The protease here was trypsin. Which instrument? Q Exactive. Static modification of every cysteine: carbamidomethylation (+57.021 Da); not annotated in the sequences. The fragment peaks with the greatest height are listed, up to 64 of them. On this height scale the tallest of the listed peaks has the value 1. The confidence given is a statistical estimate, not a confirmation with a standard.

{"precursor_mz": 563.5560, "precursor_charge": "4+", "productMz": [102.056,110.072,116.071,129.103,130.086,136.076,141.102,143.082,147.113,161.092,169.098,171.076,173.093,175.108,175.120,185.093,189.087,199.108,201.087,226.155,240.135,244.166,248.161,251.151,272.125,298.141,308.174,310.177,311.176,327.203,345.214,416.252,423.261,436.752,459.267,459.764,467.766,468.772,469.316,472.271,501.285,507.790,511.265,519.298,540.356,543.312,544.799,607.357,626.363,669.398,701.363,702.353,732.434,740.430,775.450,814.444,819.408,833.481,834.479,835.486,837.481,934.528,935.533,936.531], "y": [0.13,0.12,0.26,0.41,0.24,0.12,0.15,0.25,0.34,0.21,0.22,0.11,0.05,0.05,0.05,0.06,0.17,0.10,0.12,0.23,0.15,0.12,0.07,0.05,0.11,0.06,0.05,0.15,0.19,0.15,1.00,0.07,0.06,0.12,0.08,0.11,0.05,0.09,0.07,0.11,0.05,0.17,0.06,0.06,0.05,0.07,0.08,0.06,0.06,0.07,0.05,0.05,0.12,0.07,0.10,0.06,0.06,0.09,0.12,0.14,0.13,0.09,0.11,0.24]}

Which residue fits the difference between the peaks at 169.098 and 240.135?
That is a gap of 71.037, so it matches alanine (A) (residue mass 71.037).

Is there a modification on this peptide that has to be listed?
Negative.

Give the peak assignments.
mz,ion
147.113,y1 +K
244.166,y2 +P
469.316,y4 +PK
540.356,y5 +A
669.398,y6 +E
740.430,y7 +A
837.481,y8 +P
169.098,b2 +PA
240.135,b3 +A
775.450,b9
436.752,b10++ +P
472.271,b11++ +A
507.790,b12++ +A
543.312,b13++ +A
129.103,y1-H2O
130.086,y1-NH3
226.155,y2-H2O
141.102,a2
272.125,int(AAE)
298.141,int(EPA)
102.056,immonium E

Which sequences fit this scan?
PAAPKPAAAPAAAAEEPAEAPKPK - high, 99%

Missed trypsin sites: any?
None.

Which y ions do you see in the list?
y1, y2, y4, y5, y6, y7 and y8.